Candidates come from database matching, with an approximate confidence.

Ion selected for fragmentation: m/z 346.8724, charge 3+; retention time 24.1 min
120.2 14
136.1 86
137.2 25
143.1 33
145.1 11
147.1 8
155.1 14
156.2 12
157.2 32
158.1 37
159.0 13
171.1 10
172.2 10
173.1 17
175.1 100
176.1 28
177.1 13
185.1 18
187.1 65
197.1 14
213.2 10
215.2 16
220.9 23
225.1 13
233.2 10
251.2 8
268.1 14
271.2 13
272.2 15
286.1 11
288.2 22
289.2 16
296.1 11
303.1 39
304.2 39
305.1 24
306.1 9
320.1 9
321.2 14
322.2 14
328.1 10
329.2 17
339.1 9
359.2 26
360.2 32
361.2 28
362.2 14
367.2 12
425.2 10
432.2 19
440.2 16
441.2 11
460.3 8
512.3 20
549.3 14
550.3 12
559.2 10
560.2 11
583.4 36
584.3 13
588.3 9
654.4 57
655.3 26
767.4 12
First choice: RDPTALLPR - 0.70; alternatively none of these - 0.30
Measured neutral mass: 1037.595 Da
Labelled peaks: y1 = 175.1, b3^2 = 185.1, b5^2 = 271.2, b6 = 654.4, y1-18 = 157.2, y2 or b2 = 272.2, b7 or y7 = 767.4, b6 13C = 655.3

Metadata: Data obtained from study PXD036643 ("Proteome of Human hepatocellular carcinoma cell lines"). organism=Homo sapiens. Conditions of this sample: run type: fraction series; strain: HCCLM3; material: cultured cells; health: hepatocellular carcinoma; medium: DMEM with 10% fetal bovine serum; extract: whole-cell lysate tryptic peptides, high-pH reversed-phase fractionated; fraction: 5. Enzymatic digestion was performed using trypsin. Run on Q Exactive HF, fragmented with HCD. MS2 resolution: low (0.5 m/z tolerance).